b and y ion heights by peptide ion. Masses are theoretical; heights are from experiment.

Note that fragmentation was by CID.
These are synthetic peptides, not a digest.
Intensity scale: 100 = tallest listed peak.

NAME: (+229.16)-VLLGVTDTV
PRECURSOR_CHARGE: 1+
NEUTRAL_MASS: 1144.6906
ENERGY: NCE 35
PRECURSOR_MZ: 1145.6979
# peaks
329.239 [6] [b1]
442.323 [23] [b2]
555.407 [31] [b3]
612.428 [40] [b4]
704.383 [1] [y7]
711.497 [51] [b5]
812.544 [21] [b6]
817.467 [4] [y8]
927.571 [100] [b7]
1028.619 [35] [b8]

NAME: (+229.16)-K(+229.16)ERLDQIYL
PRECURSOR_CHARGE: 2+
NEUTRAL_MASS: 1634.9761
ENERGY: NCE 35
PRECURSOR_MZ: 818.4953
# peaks
493.332 [3] [b4(2+)]
536.308 [1] [y4]
550.845 [100] [b5(2+)]
587.428 [3] [b1]
614.874 [15] [b6(2+)]
671.416 [25] [b7(2+)]
716.471 [6] [b2]
752.948 [23] [b8(2+)]
920.520 [6] [y7]
1049.563 [2] [y8]
1100.683 [9] [b5]
1341.825 [1] [b7]

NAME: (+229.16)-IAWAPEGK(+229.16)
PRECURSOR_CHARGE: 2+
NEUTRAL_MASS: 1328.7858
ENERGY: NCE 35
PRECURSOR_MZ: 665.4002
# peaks
330.200 [1] [y4(2+)]
343.254 [43] [b1]
376.276 [6] [y1]
414.291 [61] [b2]
433.297 [61] [y2]
562.340 [6] [y3]
600.371 [100] [b3]
659.393 [69] [y4]
671.408 [35] [b4]
730.430 [71] [y5]
897.503 [21] [b6]
916.509 [49] [y6]
954.525 [3] [b7]
987.546 [61] [y7]

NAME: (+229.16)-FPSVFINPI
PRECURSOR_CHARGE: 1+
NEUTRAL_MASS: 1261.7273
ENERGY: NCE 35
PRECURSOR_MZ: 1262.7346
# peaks
377.239 [3] [b1]
561.323 [4] [b3]
660.392 [14] [b4]
807.460 [33] [b5]
886.503 [10] [y8]
920.544 [43] [b6]
1034.587 [100] [b7]
1131.640 [5] [b8]

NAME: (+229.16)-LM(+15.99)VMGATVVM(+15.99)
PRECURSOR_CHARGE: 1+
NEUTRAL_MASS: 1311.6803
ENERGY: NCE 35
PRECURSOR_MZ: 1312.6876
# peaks
490.290 [2] [b2]
589.358 [4] [b3]
720.399 [9] [b4]
777.420 [4] [b5]
848.457 [15] [b6]
949.505 [18] [b7]
970.441 [2] [y9]
1048.573 [41] [b8]
1147.642 [100] [b9]

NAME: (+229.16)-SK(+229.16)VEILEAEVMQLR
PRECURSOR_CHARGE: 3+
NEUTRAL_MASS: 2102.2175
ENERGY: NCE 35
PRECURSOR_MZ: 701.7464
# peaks
288.203 [3] [y2]
323.689 [7] [y5(2+)]
337.734 [3] [b2(2+)]
387.268 [10] [b3(2+)]
416.262 [7] [y3]
451.789 [100] [b4(2+)]
508.331 [80] [b5(2+)]
544.792 [3] [y9(2+)]
547.302 [20] [y4]
564.873 [80] [b6(2+)]
601.334 [7] [y10(2+)]
629.395 [100] [b7(2+)]
646.370 [47] [y5]
664.913 [70] [b8(2+)]
665.855 [53] [y11(2+)]
674.460 [40] [b2]
715.390 [10] [y12(2+)]
729.434 [93] [b9(2+)]
773.529 [3] [b3]
775.413 [17] [y6]
778.969 [43] [b10(2+)]
844.489 [17] [b11(2+)]
846.450 [40] [y7]
902.571 [7] [b4]
908.518 [27] [b12(2+)]
965.060 [20] [b13(2+)]
975.493 [70] [y8]
1015.655 [7] [b5]
1088.577 [23] [y9]
1201.661 [17] [y10]
1330.703 [3] [y11]

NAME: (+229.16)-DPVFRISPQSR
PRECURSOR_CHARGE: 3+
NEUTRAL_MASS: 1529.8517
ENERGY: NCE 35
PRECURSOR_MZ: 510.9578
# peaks
175.119 [2] [y1]
287.651 [2] [y5(2+)]
344.193 [3] [y6(2+)]
345.197 [56] [b1]
422.748 [7] [b5(2+)]
442.250 [1] [b2]
479.290 [2] [b6(2+)]
487.262 [6] [y4]
495.778 [2] [y8(2+)]
522.806 [2] [b7(2+)]
541.318 [7] [b3]
574.294 [6] [y5]
593.838 [100] [y10(2+)]
635.361 [5] [b9(2+)]
678.877 [7] [b10(2+)]
687.378 [16] [y6]
688.387 [10] [b4]